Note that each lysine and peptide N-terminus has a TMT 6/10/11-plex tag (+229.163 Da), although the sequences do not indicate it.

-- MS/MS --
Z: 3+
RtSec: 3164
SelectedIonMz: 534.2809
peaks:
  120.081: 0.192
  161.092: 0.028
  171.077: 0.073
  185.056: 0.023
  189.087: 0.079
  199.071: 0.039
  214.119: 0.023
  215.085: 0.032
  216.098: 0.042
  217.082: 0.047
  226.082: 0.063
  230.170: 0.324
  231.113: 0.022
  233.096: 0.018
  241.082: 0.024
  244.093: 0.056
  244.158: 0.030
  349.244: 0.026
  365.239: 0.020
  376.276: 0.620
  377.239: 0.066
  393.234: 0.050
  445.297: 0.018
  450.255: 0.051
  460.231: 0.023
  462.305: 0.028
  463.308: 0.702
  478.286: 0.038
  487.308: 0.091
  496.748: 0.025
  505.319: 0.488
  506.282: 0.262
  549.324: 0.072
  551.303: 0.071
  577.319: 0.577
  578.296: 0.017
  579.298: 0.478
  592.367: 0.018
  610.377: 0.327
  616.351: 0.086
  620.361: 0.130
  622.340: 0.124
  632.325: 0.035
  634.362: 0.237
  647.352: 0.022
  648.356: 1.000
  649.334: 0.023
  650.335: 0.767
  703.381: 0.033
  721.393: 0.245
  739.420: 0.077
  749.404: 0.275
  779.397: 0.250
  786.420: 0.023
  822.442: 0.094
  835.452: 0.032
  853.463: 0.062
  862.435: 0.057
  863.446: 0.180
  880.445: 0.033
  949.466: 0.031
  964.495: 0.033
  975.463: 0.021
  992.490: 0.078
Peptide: FEAAMTSEEK (confident)
Modifications: only the fixed ones
Monoisotopic mass: 1599.8220 Da
Precursor mass error: -0.7 ppm
Explained intensity: 58%
Bonds covered: 9 of 9
Taxon: Drosophila melanogaster
Order not fixed by the main ion series: none
Fragment ions:
120.081  imm F
161.092  int. TS-CO
171.077  int. TS-H2O
189.087  int. TS
199.071  int. SE-H2O
215.085  int. MT-H2O
217.082  int. SE
230.170  tag ion
233.096  int. MT
244.158  y2-H2O(2+)
349.244  a1
376.276  y1
377.239  b1
478.286  a2
487.308  y2-H2O
505.319  y2
506.282  b2
549.324  a3
577.319  b3
616.351  y3-H2O
620.361  a4
634.362  y3
648.356  b4
703.381  y4-H2O
721.393  y4
779.397  b5
822.442  y5
862.435  b6-H2O
880.445  b6
949.466  b7-H2O
Looks chimeric with: YGEAVNEFSK (3+, m/z 534.62): b2 450.255, y2 463.308, b3 579.298, y3 610.377, b4 650.335, y4 739.420, b5 749.404, y5 853.463, b6 863.446, b7 992.490

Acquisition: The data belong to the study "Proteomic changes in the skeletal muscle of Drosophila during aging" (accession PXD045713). The material is from Drosophila melanogaster. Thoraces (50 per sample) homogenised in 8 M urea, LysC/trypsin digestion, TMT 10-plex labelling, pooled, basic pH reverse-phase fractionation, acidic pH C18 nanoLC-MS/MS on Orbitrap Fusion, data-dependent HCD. Conditions of this sample: run type: fraction series; strain: w1118; material: thorax (skeletal muscle), male; mixed conditions: age 1 week and 8 weeks; fraction: 13. Proteins were digested with trypsin. Instrument: Orbitrap Fusion, HCD.